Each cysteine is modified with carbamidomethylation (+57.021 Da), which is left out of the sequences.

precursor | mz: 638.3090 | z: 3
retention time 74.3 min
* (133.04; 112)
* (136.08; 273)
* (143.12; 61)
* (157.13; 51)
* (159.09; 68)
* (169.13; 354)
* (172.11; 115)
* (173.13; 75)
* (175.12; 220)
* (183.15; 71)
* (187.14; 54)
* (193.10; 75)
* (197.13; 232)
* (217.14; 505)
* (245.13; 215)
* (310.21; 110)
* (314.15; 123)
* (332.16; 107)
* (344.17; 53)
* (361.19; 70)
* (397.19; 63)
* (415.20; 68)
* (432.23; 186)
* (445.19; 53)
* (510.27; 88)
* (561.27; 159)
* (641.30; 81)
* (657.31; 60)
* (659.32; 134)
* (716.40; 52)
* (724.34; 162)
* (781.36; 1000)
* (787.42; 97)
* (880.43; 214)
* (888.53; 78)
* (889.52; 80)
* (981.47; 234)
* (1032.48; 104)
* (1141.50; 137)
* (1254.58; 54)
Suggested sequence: MLSMPVICTVGYEAWR
ID confidence: 99%
Elemental formula: C85H133N21O23S3
Matched intensity: 80%
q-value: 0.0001
Source protein: Corrinoid/iron-sulfur protein small subunit (acsD, Q07341)
Residues: 244-259
Observed mass: 1911.905 Da
Interpreted peaks:
* (133.04; 112) [immonium C(cam)]
* (136.08; 273) [immonium Y]
* (143.12; 61) [?]
* (157.13; 51) [?]
* (159.09; 68) [immonium W]
* (169.13; 354) [int PV-CO]
* (172.11; 115) [?]
* (173.13; 75) [?]
* (175.12; 220) [y1]
* (183.15; 71) [?]
* (187.14; 54) [?]
* (193.10; 75) [?]
* (197.13; 232) [int PV]
* (217.14; 505) [a2]
* (245.13; 215) [b2]
* (310.21; 110) [int PVI]
* (314.15; 123) [b3-H2O]
* (332.16; 107) [b3]
* (344.17; 53) [y2-NH3]
* (361.19; 70) [y2]
* (397.19; 63) [?]
* (415.20; 68) [y3-NH3]
* (432.23; 186) [y3]
* (445.19; 53) [b4-H2O]
* (510.27; 88) [?]
* (561.27; 159) [y4]
* (641.30; 81) [?]
* (657.31; 60) [?]
* (659.32; 134) [b6]
* (716.40; 52) [?]
* (724.34; 162) [y5]
* (781.36; 1000) [y6]
* (787.42; 97) [?]
* (880.43; 214) [y7]
* (888.53; 78) [?]
* (889.52; 80) [?]
* (981.47; 234) [y8]
* (1032.48; 104) [?]
* (1141.50; 137) [y9]
* (1254.58; 54) [y10]

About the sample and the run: Sample source (organism): Moorella thermoacetica ATCC 39073. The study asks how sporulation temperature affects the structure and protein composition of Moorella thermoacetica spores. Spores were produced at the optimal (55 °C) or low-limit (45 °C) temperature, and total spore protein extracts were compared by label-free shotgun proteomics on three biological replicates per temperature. Sample conditions: strain: ATCC 39073; material: spores; treatment: sporulation at 55 °C; medium: meat liver agar; extract: total spore protein extract. The protease used was trypsin. Fragment spectra were generated by HCD and measured on Exactive Plus.